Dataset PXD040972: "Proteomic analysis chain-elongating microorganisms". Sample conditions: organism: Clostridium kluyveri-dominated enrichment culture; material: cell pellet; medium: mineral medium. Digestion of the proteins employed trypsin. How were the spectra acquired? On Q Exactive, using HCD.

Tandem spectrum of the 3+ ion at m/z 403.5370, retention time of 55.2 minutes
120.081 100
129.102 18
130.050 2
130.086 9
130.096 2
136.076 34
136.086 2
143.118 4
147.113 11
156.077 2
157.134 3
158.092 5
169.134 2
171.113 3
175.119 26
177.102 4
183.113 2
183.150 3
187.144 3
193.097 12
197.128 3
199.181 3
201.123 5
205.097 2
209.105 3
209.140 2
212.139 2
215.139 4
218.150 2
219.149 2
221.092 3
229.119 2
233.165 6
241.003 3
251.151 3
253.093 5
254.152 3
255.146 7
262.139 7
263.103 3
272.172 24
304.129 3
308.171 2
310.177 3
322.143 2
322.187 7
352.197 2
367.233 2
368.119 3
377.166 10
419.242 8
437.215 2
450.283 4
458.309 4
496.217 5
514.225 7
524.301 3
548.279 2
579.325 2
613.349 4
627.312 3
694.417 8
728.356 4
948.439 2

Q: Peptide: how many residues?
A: Number of residues: 10.

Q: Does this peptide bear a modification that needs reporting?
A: Yes, this peptide carries deamidation on N8.

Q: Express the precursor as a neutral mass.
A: From (m/z − 1.00728) × 3 we get 1207.589 Da.

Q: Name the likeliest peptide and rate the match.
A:
- IFGYTIHN(deam)DK (secure)

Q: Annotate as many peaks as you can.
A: 120.081 is imm(F) | 129.102 is y1-H2O | 130.086 is y1-NH3 | 136.076 is imm(Y) | 147.113 is y1 | 177.102 is FG-CO internal | 187.144 is TI-CO internal | 193.097 is GY-CO internal | 197.128 is TI-H2O internal | 205.097 is FG internal | 215.139 is TI internal | 221.092 is GY internal | 233.165 is a2 | 251.151 is IH internal | 253.093 is HN(deam) internal | 262.139 is y2 | 352.197 is TIH internal | 368.119 is HN(deam)D internal | 377.166 is y3 | 496.217 is y4-H2O | 514.225 is y4 | 627.312 is y5 | 728.356 is y6 | 948.439 is y8

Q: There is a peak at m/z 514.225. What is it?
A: Ion: y4. m/z: 514.225. Corresponds to the last 4 residues (HNDK), charge 1+.